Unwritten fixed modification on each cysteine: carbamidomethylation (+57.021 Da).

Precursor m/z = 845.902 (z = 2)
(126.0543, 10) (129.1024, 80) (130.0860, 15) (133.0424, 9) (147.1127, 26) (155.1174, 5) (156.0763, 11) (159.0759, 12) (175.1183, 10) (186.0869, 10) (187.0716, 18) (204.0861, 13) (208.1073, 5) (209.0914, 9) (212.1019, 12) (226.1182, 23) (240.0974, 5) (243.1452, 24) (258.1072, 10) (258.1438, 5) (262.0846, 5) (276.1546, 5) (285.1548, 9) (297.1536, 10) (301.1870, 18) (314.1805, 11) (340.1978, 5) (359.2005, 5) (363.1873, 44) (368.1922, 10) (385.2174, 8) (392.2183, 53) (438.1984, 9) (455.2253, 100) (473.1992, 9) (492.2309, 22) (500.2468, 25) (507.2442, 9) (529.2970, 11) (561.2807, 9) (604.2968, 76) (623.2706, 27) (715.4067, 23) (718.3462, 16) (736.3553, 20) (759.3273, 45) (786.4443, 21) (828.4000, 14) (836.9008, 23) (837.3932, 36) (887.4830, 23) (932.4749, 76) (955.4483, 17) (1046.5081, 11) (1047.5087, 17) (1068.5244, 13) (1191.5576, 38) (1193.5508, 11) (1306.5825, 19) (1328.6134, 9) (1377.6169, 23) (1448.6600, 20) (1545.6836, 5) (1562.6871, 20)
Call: KNAADGSDPVLMESEK
Match confidence: 99%
Formula: C69H115N19O28S; Bond coverage: 13 of 15; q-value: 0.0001; Protein match: Uncharacterized protein (GL50803_0094463, A8BAA3); Residues whose order the peaks leave open: G6-S7, P9-V10
Peak identities:
- 129.1024: y1-H2O
- 130.0860: y1-NH3
- 147.1127: y1
- 159.0759: AD-CO internal
- 186.0869: NA internal
- 187.0716: AD internal
- 226.1182: b2-NH3
- 243.1452: b2
- 258.1072: AAD internal
- 258.1438: y2-H2O
- 276.1546: y2
- 297.1536: b3-NH3
- 314.1805: b3
- 363.1873: y3
- 368.1922: b4-NH3
- 385.2174: b4
- 492.2309: y4
- 500.2468: b5
- 623.2706: y5
- 718.3462: y6-H2O
- 736.3553: y6
- 759.3273: b8
- 836.9008: parent-H2O++
- 837.3932: parent-NH3++
- 932.4749: y8
- 955.4483: b10
- 1047.5087: y9
- 1068.5244: b11
- 1191.5576: y11
- 1306.5825: y12
- 1328.6134: b13
- 1377.6169: y13
- 1448.6600: y14
- 1545.6836: y15-NH3
- 1562.6871: y15

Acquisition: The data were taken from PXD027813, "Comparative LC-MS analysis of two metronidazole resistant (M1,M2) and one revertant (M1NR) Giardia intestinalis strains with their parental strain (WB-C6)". organism=Giardia lamblia ATCC 50803. The sample: material: trophozoite cells; medium: TYI-S-33; strain: WB-C6; genotype: parental, metronidazole sensitive. The sample was digested using trypsin. MS instrument: Q Exactive Plus | fragmentation: HCD.